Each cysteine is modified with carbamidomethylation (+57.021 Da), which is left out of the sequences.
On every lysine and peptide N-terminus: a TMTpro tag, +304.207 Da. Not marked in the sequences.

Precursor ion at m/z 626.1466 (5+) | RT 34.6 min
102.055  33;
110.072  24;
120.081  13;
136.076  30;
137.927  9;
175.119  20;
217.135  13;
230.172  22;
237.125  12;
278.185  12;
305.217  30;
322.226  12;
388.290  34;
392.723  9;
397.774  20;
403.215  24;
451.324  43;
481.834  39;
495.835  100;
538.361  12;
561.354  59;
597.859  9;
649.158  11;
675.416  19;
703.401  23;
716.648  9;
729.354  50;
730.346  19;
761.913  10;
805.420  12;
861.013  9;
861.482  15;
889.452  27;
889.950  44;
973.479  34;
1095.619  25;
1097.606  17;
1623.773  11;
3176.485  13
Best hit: KGPVMEVPCDKPFPEEQAR
Certainty: 90%
Modifications: only the fixed ones; Molecular formula: C120[13C]21H227N29[15N]6O39S2; Order not fixed by the main ion series: K1-G2, P3-V4, E6-V7, P8-D10, P12-F13, P14-A18
Annotation: 102.055: imm(E) | 120.081: imm(F) | 175.119: y1 | 305.217: cleaved tag | 397.774: b2²⁺ | 495.835: b4²⁺ | 561.354: b5²⁺ | 675.416: b7²⁺ | 703.401: y9²⁺ | 729.354: y6 | 805.420: internal-PCDK | 889.452: y12²⁺ | 889.950: y12²⁺+i | 973.479: y8

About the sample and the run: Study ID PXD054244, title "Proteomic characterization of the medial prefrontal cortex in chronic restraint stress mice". Derived from Mus musculus. The sample: material: medial prefrontal cortex. Proteins were proteolysed with trypsin. Data acquired on Orbitrap Fusion Lumos.